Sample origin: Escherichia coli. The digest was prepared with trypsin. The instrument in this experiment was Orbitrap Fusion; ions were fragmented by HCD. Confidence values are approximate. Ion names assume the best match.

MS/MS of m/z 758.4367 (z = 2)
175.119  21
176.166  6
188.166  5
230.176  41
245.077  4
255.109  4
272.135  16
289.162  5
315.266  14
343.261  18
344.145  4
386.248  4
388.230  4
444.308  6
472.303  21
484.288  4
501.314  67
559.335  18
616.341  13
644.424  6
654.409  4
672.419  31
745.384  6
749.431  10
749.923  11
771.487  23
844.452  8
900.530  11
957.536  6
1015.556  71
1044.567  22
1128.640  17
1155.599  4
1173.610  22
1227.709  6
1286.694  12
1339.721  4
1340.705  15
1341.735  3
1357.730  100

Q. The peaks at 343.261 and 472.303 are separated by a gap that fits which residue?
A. For a gap of 129.042, the match is glutamate (E), with residue mass 129.043.

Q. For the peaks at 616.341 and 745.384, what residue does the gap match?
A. Measured gap 129.043 versus residue mass 129.043: a match to glutamate (E).

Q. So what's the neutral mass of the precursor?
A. The expression (m/z − 1.00728) × 2 evaluates to 1514.859 Da.

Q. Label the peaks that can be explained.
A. 175.12: y_1 +R | 289.16: y_2 +N | 388.23: y_3 +V | 501.31: y_4 +L | 616.34: y_5 +D | 745.38: y_6 +E | 844.45: y_7 +V | 957.54: y_8 +L | 1044.57: y_9 +S | 1173.61: y_10 +E | 343.26: b_1 +[+229.1629]-L | 472.30: b_2 +E | 559.34: b_3 +S | 672.42: b_4 +L | 771.49: b_5 +V | 900.53: b_6 +E | 1015.56: b_7 +D | 1128.64: b_8 +L | 1227.71: b_9 +V | 1341.74: b_10 +N | 272.14: y_2-NH3 | 484.29: y_4-NH3 | 1155.60: y_10-H2O | 654.41: b_4-H2O | 444.31: a_2 | 749.43: prec-H2O++ | 749.92: prec-NH3++ | 245.08: internal ED | 344.15: internal VED

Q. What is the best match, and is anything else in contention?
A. [+229.1629]-LESLVEDLVNR (0.99)

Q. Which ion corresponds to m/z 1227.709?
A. Ion: b_9. m/z: 1227.709. Corresponds to the first 9 residues (LESLVEDLV), charge 1+.